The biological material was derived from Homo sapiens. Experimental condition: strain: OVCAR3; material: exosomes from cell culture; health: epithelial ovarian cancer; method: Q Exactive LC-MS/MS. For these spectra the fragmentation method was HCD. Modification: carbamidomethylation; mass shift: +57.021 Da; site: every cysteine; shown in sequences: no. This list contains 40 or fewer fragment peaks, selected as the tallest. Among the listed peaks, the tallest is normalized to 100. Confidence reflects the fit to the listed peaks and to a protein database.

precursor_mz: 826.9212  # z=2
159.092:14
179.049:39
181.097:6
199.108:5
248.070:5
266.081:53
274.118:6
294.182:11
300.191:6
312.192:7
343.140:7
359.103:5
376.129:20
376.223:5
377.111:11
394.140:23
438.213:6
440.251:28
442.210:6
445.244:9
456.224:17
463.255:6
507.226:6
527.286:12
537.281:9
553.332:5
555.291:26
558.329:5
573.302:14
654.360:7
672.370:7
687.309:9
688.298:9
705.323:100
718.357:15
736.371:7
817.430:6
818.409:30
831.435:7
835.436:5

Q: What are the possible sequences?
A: VSWSLVYLPTIQSC
Chance of being right: 99%

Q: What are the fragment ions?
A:
y6: 705.323
y2: 266.081
y1: 179.049
y7: 818.409
internal PTIQ: 440.251
b5-H2O: 555.291
y3: 394.140
y3-H2O: 376.129
b5: 573.302
imm. W: 159.092
internal PTIQS: 527.286
y3-NH3: 377.111
internal LPT-H2O: 294.182
y6-H2O: 687.309
y6-NH3: 688.298
internal LPT: 312.192
b6: 672.370
b6-H2O: 654.360
y4: 507.226
b7-H2O: 817.430
b4-H2O: 442.210
internal SLVY: 463.255
internal SW: 274.118
internal PT-H2O: 181.097
internal SLV: 300.191
b7: 835.436
internal PT: 199.108
y2-H2O: 248.070
internal LVY: 376.223